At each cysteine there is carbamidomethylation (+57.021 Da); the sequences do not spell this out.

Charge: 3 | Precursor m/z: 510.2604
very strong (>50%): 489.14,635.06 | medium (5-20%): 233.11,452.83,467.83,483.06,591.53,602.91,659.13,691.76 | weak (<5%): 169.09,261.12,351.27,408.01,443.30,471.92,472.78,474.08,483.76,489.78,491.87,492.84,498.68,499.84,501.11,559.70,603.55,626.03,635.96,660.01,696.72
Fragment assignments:
  351.27 y6^2
  489.14 y8^2 +YL
  591.53 y10^2 +GM[+15.9949]
  635.06 y11^2 +S
  261.12 b2 +M[+15.9949]I
  233.11 a2
Possible peptides:
1. M[+15.9949]ISGM[+15.9949]YLGEIARR [99%]
Calculated monoisotopic mass: 1527.7538 Da | Error: +3.7 ppm | Bond coverage: 4 of 12 | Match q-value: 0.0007 | Order taken from the database: M1-I2, G4-M5, Y6-L7, G8-R13

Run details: The specimen is from Trypanosoma brucei. The sample: material: cell lysate; treatment: affinity pull-down with TbUMSBP2 bait; extract: high-salt eluate, SDS-PAGE gel band, tryptic digest. Proteins were subjected to digestion with trypsin. Mass spectrometer LTQ Orbitrap, fragmentation CID. Fragment m/z values are accurate only to about 0.5.